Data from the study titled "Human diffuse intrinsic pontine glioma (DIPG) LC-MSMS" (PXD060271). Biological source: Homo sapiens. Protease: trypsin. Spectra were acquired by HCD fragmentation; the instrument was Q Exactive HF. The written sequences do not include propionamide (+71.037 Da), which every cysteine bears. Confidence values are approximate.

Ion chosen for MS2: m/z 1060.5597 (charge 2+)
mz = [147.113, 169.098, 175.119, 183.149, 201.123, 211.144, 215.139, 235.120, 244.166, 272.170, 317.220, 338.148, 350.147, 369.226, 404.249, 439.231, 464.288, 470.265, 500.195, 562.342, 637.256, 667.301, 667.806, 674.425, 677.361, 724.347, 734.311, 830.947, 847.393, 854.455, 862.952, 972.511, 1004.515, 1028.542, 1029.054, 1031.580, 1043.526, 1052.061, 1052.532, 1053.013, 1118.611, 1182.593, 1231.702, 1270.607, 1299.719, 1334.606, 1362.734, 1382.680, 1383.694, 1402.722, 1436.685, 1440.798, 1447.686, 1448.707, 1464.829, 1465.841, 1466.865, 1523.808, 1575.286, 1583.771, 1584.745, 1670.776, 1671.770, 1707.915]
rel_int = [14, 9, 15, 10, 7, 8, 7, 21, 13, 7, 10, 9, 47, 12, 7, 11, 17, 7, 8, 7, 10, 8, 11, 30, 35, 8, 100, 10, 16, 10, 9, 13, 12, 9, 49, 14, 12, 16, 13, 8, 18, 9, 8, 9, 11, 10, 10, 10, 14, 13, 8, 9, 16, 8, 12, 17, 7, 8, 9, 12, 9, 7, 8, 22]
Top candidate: IPWHM(ox)GHSIEEIPIFGLK
Posterior probability: 90%
Other candidates: none in contention
Mods: oxidation on M5; Calculated mass: 2119.0925 Da; Precursor mass error: +5.8 ppm; Intensity explained: 16%; Bond coverage: 6 of 17; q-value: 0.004; Protein: Isoform 2 of Cleavage and polyadenylation specificity factor subunit 6 (CPSF6, Q16630-2); Residues: 251-268
Ions assigned: 147.113 y1 | 317.220 y3 | 464.288 y4 | 674.425 y6 | 211.144 b2 | 667.301 b11^2+ | 1382.680 b12-64 | 183.149 a2 | 369.226 a3 | 667.806 b11^2+ isotope | 1383.694 b12-64 isotope